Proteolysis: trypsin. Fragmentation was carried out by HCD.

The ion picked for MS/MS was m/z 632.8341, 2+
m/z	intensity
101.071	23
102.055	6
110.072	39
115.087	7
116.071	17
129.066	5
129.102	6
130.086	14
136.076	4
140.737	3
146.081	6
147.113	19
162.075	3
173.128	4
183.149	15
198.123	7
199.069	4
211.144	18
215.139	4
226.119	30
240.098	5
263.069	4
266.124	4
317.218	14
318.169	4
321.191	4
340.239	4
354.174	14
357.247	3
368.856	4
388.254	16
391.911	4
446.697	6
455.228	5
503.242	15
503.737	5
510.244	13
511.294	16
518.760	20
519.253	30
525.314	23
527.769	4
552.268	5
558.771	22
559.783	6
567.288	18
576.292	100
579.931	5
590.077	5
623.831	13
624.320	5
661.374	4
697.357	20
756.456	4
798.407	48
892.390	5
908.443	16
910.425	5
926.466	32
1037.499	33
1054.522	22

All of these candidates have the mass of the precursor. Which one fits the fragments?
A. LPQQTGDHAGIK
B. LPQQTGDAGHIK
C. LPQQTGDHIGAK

The answer is LPQQTGDHAGIK, option A. Per candidate, the matched b and y ions number 13 for A, 11 for B and 11 for C.

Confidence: very high
Peak annotations: 101.071: Imm-Q; 110.072: Imm-H; 129.066: int(AG); 129.102: y1-H2O; 130.086: y1-NH3; 147.113: y1; 183.149: a2; 198.123: int(PQ-CO); 211.144: b2; 226.119: int(PQ); 266.124: int(HAG); 317.218: y3; 321.191: b3-H2O; 354.174: int(PQQ); 388.254: y4; 455.228: y9-NH3^2; 503.242: b10^2; 518.760: y10-H2O^2; 519.253: y10-NH3^2; 525.314: y5; 527.769: y10^2; 559.783: b11^2; 567.288: y11-H2O^2; 576.292: y11^2; 623.831: parent-H2O^2; 624.320: parent-NH3^2; 697.357: y7; 798.407: y8; 926.466: y9; 1037.499: y10-NH3; 1054.522: y10